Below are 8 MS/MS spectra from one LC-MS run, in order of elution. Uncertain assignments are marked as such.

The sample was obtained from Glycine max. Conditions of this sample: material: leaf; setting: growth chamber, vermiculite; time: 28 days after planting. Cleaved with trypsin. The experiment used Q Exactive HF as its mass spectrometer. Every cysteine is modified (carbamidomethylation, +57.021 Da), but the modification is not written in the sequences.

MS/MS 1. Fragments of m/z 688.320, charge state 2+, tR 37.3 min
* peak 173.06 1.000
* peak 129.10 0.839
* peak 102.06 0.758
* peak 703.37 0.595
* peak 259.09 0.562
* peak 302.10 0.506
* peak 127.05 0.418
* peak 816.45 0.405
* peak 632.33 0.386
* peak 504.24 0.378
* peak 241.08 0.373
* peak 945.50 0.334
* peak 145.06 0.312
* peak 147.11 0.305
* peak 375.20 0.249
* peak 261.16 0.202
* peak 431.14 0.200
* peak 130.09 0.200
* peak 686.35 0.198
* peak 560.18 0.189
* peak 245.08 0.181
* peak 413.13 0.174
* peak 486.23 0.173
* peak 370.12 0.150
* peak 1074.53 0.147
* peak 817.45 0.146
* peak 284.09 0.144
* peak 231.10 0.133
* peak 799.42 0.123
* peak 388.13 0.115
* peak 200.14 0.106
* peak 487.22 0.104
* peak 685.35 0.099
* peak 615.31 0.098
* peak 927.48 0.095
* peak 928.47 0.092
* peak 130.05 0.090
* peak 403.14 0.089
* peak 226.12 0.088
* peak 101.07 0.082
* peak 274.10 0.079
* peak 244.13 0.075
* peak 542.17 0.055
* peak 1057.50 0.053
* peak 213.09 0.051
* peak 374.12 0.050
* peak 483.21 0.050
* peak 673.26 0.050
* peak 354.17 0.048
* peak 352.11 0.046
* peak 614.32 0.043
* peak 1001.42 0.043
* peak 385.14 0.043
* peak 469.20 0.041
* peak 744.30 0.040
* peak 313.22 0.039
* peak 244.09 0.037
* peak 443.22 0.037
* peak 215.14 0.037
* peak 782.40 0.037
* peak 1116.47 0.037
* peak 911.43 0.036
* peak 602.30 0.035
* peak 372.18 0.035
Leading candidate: GDEEELAKENNK - almost certain
Molecular formula: C55H90N16O25 | Bond coverage: 10 of 11 | Observed mass: 1374.625 Da | Order taken from the database: G1-D2
Explained peaks:
  102.06 immonium E
  129.10 y1-H2O
  130.09 y1-NH3
  145.06 a2
  147.11 y1
  173.06 b2
  200.14 int AK
  231.10 int EE-CO
  241.08 int EE-H2O
  244.09 int EN
  244.13 y2-NH3
  245.08 int DE
  259.09 int EE
  261.16 y2
  274.10 a3
  284.09 b3-H2O
  302.10 b3
  313.22 int LAK
  370.12 int EEE-H2O
  374.12 int DEE
  375.20 y3
  388.13 int EEE
  403.14 a4
  413.13 b4-H2O
  431.14 b4
  486.23 y4-H2O
  487.22 y4-NH3
  504.24 y4
  542.17 b5-H2O
  560.18 b5
  602.30 y10(2+)
  614.32 y5-H2O
  615.31 y5-NH3
  632.33 y5
  673.26 b6
  686.35 y6-NH3
  703.37 y6
  744.30 b7
  799.42 y7-NH3
  816.45 y7
  928.47 y8-NH3
  945.50 y8

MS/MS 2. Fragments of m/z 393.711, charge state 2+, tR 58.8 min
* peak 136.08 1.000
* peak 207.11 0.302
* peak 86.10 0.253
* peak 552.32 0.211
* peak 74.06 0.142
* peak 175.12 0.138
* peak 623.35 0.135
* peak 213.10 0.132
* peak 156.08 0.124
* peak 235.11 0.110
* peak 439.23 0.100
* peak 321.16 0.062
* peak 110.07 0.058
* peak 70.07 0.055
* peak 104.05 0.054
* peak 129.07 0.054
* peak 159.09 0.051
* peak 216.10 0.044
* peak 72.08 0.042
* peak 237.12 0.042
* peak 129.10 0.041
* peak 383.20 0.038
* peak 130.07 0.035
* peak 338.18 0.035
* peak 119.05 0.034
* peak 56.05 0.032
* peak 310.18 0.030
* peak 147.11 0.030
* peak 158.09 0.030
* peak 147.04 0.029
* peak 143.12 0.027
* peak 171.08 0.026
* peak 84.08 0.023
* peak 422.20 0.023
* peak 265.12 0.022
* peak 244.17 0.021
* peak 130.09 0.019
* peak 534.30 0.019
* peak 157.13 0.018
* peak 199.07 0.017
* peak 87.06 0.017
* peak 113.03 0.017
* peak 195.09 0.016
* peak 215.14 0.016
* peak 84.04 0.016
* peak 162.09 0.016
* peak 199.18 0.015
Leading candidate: SFKGYGK - more likely than not
Observed mass: 785.407 Da
Explained peaks:
  84.08 immonium K-NH3
  129.10 y1-H2O
  130.09 y1-NH3
  136.08 immonium Y
  147.11 y1
  207.11 a2
  235.11 b2
  552.32 y5

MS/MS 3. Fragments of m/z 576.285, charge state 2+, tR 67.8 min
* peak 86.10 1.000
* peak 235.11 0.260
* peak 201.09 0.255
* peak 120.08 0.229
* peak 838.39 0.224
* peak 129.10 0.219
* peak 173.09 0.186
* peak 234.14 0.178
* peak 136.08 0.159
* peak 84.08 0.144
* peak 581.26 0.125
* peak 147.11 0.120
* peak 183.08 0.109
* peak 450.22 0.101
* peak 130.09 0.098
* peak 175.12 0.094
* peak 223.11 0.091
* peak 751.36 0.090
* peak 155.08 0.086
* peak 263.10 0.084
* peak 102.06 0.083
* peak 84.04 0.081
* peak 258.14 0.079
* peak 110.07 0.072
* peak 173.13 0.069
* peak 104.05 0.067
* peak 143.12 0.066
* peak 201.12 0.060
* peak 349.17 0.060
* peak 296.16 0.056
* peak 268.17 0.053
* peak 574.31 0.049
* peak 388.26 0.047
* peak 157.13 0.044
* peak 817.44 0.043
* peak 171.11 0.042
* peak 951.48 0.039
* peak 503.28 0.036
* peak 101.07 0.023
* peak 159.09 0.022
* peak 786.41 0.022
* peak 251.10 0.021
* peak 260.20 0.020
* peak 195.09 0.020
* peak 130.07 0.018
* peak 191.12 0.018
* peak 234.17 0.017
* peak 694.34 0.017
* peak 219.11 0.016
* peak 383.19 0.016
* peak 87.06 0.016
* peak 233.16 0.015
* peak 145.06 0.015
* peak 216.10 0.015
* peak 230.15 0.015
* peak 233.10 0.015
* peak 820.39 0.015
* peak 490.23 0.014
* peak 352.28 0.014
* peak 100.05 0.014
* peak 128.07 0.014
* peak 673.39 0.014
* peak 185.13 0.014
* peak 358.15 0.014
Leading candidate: EAISGIMTDSK - almost certain
Molecular formula: C47H82N12O19S | Bond coverage: 9 of 10 | Observed mass: 1150.555 Da | Order taken from the database: E1-A2
Explained peaks:
  84.04 immonium E-H2O
  84.08 immonium K-NH3
  86.10 immonium L/I
  102.06 a1
  104.05 immonium M
  129.10 y1-H2O
  130.09 y1-NH3
  143.12 int GI-CO
  145.06 int SG
  147.11 y1
  157.13 int AI-CO
  171.11 int GI
  173.09 a2
  173.13 int IS-CO
  183.08 b2-H2O
  185.13 int AI
  201.09 b2
  201.12 int IS
  233.10 int MT
  234.14 y2
  258.14 int ISG
  296.16 b3-H2O
  349.17 y3
  383.19 b4-H2O
  450.22 y4
  581.26 y5
  694.34 y6
  751.36 y7
  820.39 y8-H2O
  838.39 y8
  951.48 y9

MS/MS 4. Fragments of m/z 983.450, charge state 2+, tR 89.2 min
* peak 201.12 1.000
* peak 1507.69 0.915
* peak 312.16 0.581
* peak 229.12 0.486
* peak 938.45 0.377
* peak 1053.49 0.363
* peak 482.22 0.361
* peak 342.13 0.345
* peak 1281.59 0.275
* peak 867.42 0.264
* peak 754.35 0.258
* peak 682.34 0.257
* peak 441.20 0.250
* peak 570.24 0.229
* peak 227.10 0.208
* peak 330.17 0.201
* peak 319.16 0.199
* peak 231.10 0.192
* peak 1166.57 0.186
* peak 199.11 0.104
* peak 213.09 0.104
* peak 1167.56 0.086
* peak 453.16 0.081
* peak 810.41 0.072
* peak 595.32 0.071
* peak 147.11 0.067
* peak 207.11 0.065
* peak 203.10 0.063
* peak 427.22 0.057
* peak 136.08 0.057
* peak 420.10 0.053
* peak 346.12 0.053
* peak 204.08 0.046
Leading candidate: DITEPEDLDAGQSLYGDK - almost certain
Molecular formula: C83H128N20O35 | Bond coverage: 14 of 17 | Taxon: Glycine max | Observed mass: 1964.885 Da | Order taken from the database: D1-I2, P5-E6, G16-D17
Explained peaks:
  136.08 immonium Y
  147.11 y1
  199.11 int EP-CO
  201.12 a2
  203.10 int TE-CO
  213.09 int TE-H2O
  227.10 int EP
  229.12 b2
  231.10 int TE
  312.16 b3-H2O
  319.16 y3
  330.17 b3
  342.13 int PED
  441.20 b4-H2O
  482.22 y4
  570.24 int PEDLD
  595.32 y5
  682.34 y6
  754.35 y14(2+)
  810.41 y7
  867.42 y8
  938.45 y9
  1053.49 y10
  1166.57 y11
  1281.59 y12
  1507.69 y14

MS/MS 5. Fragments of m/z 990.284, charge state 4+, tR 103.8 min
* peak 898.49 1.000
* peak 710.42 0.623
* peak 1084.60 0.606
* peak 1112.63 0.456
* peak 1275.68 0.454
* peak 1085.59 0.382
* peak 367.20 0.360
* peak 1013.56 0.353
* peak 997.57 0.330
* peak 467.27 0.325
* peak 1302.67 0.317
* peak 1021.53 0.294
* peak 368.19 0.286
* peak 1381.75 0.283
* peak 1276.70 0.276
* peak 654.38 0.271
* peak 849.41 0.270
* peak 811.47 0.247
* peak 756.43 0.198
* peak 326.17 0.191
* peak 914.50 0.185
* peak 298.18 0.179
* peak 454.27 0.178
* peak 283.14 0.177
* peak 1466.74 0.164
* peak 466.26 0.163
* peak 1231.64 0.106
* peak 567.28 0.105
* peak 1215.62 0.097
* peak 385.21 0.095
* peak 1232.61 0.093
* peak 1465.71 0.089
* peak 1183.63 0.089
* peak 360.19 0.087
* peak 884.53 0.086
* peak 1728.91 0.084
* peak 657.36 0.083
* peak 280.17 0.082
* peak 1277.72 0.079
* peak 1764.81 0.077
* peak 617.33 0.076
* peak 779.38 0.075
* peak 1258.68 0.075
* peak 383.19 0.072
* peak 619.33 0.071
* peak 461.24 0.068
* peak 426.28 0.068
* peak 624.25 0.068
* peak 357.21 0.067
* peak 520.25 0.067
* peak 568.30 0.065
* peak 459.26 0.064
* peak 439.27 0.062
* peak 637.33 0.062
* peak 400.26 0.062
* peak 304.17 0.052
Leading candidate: VEKPLSPYVVYPDLKPPTSPSPNAPTVSVSTPAAAGVPK - highly likely
Molecular formula: C182H289N43O55 | Bond coverage: 14 of 38 | Taxon: Glycine max | Observed mass: 3957.107 Da | Order taken from the database: V1-K3, L5-S6, P7-Y8, P12-A24, P25-V27, P32-A35, G36-K39
Explained peaks:
  280.17 int PLS-H2O
  283.14 int PNA
  298.18 int PLS
  326.17 int PDL
  357.21 b3
  360.19 int PYV
  368.19 int PAAAG
  383.19 int PPTS
  385.21 int PTVS
  400.26 y4
  454.27 b4
  459.26 int PYVV
  461.24 int LSPY
  567.28 int PPTSPS
  654.38 b6
  657.36 int PLSPYV
  710.42 y8
  811.47 y9
  898.49 y10
  914.50 b8
  997.57 y11
  1013.56 b9
  1084.60 y12
  1112.63 b10
  1258.68 b11-NH3
  1275.68 b11
  1381.75 y15

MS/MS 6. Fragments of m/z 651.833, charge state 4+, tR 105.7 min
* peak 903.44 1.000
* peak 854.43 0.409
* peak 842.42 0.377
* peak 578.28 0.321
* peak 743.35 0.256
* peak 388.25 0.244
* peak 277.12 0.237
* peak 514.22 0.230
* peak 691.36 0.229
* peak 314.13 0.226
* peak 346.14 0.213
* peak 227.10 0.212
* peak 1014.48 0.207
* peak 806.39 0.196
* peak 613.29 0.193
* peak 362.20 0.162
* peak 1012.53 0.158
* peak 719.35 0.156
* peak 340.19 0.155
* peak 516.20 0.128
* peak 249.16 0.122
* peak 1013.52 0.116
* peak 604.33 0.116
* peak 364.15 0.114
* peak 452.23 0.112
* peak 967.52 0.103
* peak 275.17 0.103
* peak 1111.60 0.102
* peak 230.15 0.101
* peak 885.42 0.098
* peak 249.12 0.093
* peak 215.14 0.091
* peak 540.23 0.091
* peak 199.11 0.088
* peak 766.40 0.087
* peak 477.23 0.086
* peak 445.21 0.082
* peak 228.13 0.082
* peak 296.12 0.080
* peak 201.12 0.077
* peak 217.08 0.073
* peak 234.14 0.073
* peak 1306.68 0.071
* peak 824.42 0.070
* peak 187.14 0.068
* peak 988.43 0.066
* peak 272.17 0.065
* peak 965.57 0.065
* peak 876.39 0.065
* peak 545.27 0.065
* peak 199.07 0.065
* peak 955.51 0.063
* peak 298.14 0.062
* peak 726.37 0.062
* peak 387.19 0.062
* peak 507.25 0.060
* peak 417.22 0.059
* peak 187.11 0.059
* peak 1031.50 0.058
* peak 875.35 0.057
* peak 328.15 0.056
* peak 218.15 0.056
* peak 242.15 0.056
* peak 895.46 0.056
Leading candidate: TKPETGEVIGVFESVQPSDTDLGAK - almost certain
Molecular formula: C113H182N28O42 | Bond coverage: 14 of 24 | Observed mass: 2603.303 Da | Order taken from the database: T1-K2, P3-E7, F12-V15, T20-D21, A24-K25
Explained peaks:
  187.11 int SV
  199.07 int ES-H2O
  199.11 int PE-CO
  201.12 y2-NH3
  217.08 int ES
  218.15 y2
  227.10 int PE
  228.13 int VQ
  230.15 b2
  242.15 int LGA
  249.12 int FE-CO
  275.17 y3
  277.12 int FE
  328.15 int PET
  346.14 int FES-H2O
  364.15 int FES
  387.19 int TGEV
  388.25 y4
  452.23 y9(2+)
  507.25 y10-H2O(2+)
  514.22 int PETGE
  516.20 int PSDTD
  604.33 y6
  719.35 y7
  743.35 b7
  806.39 y8
  824.42 b8-H2O
  842.42 b8
  885.42 y9-H2O
  903.44 y9
  955.51 b9
  1012.53 b10
  1014.48 y10-NH3
  1031.50 y10
  1111.60 b11
Likely co-fragmented peptide: DGYPTDPELIYLTDGASK, 3+, precursor 652.31. Ions: y2 234.14, y4 362.20, y5 477.23, y6 578.28, y7 691.36, y8 854.43, b9 988.43, y12 1306.68

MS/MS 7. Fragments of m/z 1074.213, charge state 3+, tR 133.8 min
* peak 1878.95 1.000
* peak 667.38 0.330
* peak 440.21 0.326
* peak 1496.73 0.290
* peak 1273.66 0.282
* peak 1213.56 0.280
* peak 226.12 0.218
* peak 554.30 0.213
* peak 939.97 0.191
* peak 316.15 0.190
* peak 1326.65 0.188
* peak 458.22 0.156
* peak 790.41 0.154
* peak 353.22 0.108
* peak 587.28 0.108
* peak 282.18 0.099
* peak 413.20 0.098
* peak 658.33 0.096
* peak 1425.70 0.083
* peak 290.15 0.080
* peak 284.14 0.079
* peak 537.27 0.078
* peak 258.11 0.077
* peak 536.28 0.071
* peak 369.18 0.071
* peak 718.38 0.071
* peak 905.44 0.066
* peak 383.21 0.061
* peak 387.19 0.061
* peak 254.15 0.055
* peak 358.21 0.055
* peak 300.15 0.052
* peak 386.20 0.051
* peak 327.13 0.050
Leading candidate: SLDAAFAPAIASNIPWVAVLGNHDQEGTLSR - highly likely
Molecular formula: C143H222N40O45 | Bond coverage: 10 of 30 | Observed mass: 3219.617 Da | Order taken from the database: S1-D3, F6-I14, P15-V17, G21-H23, Q25-R31
Explained peaks:
  258.11 int QE
  282.18 int PAI
  284.14 int PW
  290.15 int AAF
  300.15 int LDA
  316.15 b3
  353.22 int APAI
  358.21 y3-NH3
  369.18 b4-H2O
  383.21 int PWV
  386.20 int IASN
  387.19 b4
  440.21 b5-H2O
  458.22 b5
  554.30 int PAIASN
  587.28 b6-H2O
  790.41 y7
  905.44 y8
  939.97 y17(2+)
  1213.56 y11
  1326.65 y12
  1425.70 y13
  1496.73 y14
  1878.95 y17

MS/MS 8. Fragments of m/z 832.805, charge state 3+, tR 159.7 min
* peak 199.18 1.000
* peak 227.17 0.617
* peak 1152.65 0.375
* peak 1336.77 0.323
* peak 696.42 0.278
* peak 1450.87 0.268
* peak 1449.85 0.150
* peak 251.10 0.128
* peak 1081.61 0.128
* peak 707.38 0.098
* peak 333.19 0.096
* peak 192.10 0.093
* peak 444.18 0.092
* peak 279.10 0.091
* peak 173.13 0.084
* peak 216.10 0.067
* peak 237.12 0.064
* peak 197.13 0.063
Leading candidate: LIYTNSGNAILALASNAIHLLWK - highly likely
Molecular formula: C116H186N30O31 | Bond coverage: 7 of 22 | Observed mass: 2495.393 Da | Order taken from the database: Y3-I10, A12-L13, S15-I18, H19-L21, W22-K23
Explained peaks:
  199.18 a2
  216.10 int TN
  227.17 b2
  333.19 y2
  696.42 y5
  1081.61 y9
  1152.65 y10
  1336.77 y12
  1449.85 y13